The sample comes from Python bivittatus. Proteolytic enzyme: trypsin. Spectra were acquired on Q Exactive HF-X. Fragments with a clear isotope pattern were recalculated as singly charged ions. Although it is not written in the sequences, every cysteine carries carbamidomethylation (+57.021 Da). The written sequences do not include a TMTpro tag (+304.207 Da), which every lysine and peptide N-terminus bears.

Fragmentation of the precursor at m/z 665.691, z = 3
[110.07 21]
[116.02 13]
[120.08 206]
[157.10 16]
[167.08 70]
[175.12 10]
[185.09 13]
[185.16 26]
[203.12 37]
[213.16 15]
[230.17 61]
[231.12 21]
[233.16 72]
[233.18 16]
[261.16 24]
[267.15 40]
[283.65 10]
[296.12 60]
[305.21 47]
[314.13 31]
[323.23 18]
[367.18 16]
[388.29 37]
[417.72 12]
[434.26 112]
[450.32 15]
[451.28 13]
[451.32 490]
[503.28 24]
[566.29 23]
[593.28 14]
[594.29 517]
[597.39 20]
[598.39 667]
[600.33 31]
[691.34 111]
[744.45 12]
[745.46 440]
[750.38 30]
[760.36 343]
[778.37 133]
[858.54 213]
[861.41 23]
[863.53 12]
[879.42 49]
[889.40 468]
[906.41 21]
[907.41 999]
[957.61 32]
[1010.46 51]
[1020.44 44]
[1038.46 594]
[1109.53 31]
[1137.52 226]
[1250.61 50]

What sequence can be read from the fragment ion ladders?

From precursor m/z 665.691 and charge 3+, the neutral mass comes to 1994.051 Da.

y series (read from the C-terminus; start 19.018, water plus a proton):
y1 451.32: +432.30 = K(+304.21)
y2 598.39: +147.07 = F
y3 745.46: +147.07 = F
y4 858.54: +113.08 = L/I
y5 957.61: +99.07 = V
Going from the last y ion to the whole peptide (MH+): 1037.45 = unidentified residues

The b series is read from the N-terminus and starts from a proton (1.007):
b1 434.26: +433.25 = E with the terminal +304.21
b2 594.29: +160.03 = C(+57.02)
b3 691.34: +97.05 = P
b4 778.37: +87.03 = S
b5 907.41: +129.04 = E
b6 1038.46: +131.05 = M
b7 1137.52: +99.06 = V
b8 1250.61: +113.09 = L/I
From the last b ion up to MH+ less water: 726.44 = unidentified residues

The peptide comes out as ECPSEMVLFFK, calculated mass 1994.050 Da. The masses do not tell L from I, so that choice is not read from the ladders.

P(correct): 0.99
Assignments:
451.32 → y1
598.39 → y2
745.46 → y3
858.54 → y4
957.61 → y5
434.26 → b1
594.29 → b2
691.34 → b3
778.37 → b4
907.41 → b5
1038.46 → b6
1137.52 → b7
1250.61 → b8
760.36 → b4-H2O
889.40 → b5-H2O
1020.44 → b6-H2O
566.29 → a2
750.38 → a4
879.42 → a5
1010.46 → a6
1109.53 → a7
157.10 → int(PS-CO)
167.08 → int(PS-H2O)
185.09 → int(PS)
185.16 → int(VL-CO)
203.12 → int(MV-CO)
213.16 → int(VL)
231.12 → int(MV)
233.16 → int(LF-CO)
261.16 → int(LF)
296.12 → int(PSE-H2O)
314.13 → int(PSE)
120.08 → imm F
305.21 → intact tag